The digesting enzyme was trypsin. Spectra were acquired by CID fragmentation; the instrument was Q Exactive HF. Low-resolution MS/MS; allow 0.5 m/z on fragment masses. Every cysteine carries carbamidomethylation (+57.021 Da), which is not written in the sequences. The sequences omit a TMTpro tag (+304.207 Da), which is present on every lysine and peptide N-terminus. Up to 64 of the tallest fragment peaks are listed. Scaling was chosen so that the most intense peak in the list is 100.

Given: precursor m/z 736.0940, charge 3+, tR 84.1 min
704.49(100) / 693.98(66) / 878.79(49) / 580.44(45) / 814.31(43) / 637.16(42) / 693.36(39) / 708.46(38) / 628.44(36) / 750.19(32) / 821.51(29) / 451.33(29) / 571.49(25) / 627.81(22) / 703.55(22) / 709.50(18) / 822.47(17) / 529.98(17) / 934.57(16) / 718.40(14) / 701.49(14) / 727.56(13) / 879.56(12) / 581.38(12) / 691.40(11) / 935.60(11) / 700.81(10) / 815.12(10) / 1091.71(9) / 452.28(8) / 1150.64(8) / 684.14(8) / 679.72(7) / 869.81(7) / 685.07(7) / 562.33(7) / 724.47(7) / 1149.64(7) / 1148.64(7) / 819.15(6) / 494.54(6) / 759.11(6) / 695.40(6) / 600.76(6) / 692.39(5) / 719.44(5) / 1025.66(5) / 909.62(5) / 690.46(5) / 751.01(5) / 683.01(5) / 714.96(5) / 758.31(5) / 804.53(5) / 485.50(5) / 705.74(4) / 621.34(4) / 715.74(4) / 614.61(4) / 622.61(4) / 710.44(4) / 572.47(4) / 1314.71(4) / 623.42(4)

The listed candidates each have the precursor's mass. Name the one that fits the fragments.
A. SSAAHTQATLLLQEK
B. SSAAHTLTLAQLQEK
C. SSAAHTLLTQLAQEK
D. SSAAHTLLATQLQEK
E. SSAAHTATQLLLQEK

Option A. Matched b and y ions by option: 16 for A, 11 for B, 10 for C, 11 for D and 13 for E.

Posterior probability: 99%
What each peak is: 451.33 y1 | 452.28 y1 13C | 529.98 b8 2+ | 562.33 y2-H2O | 571.49 b9-H2O 2+ | 580.44 y2 or b9 2+ | 621.34 b4 | 627.81 b10-H2O 2+ | 637.16 b10 2+ | 690.46 y3-H2O | 691.40 y3-NH3 | 692.39 y3-NH3 13C | 693.36 b11 2+ | 708.46 y3 | 709.50 y3 13C | 750.19 b12 2+ | 758.31 b5 | 804.53 y4-NH3 | 814.31 b13 2+ | 821.51 y4 | 822.47 y4 13C | 878.79 b14 2+ | 934.57 y5 | 935.60 y5 13C | 1148.64 y7